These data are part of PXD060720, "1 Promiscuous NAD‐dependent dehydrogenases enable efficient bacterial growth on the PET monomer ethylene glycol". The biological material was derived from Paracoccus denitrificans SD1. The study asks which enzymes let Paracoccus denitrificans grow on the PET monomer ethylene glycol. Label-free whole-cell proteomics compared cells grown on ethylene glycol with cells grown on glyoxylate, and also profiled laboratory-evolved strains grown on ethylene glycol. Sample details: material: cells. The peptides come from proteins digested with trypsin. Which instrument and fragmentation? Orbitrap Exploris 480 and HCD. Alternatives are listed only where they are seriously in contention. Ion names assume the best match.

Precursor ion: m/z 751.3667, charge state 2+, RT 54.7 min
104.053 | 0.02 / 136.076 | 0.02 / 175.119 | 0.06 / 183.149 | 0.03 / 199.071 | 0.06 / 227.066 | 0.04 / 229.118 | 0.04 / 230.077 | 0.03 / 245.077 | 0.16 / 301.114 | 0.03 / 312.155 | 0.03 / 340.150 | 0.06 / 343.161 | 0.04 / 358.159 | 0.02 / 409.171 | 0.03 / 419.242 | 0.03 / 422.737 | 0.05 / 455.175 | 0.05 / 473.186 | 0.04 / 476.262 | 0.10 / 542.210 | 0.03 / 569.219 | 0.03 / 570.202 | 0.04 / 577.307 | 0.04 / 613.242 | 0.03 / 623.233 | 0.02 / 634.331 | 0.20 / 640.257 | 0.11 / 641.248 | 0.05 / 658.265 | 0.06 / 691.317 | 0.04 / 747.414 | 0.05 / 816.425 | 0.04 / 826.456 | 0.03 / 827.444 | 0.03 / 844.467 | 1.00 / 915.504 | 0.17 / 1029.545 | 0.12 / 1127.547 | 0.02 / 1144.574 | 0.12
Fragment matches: 175.119 -> y1; 227.066 -> b2-H2O; 229.118 -> DL internal; 230.077 -> N(+0.98)N internal; 245.077 -> b2; 301.114 -> N(+0.98)NA internal; 340.150 -> b3-H2O; 343.161 -> LN(+0.98)N internal; 358.159 -> b3; 419.242 -> y3; 422.737 -> y8²⁺; 455.175 -> b4-H2O; 473.186 -> b4; 476.262 -> y4; 569.219 -> b5-H2O; 570.202 -> b5-NH3; 577.307 -> y5; 634.331 -> y6; 640.257 -> b6-H2O; 658.265 -> b6; 747.414 -> y7; 826.456 -> y8-H2O; 827.444 -> y8-NH3; 844.467 -> y8; 915.504 -> y9; 1029.545 -> y10; 1127.547 -> y11-NH3; 1144.574 -> y11
Candidate peptides:
* EDLN(+0.98)NAPIGTGPFR - 0.99
PTMs: deamidation on N4
Elemental formula: C65H100N18O23
Mass error: -1.3 ppm
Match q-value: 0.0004
Taxon: Paracoccus denitrificans
Precursor neutral mass: 1500.719 Da
Order not fixed by the main ion series: E1-D2, P12-F13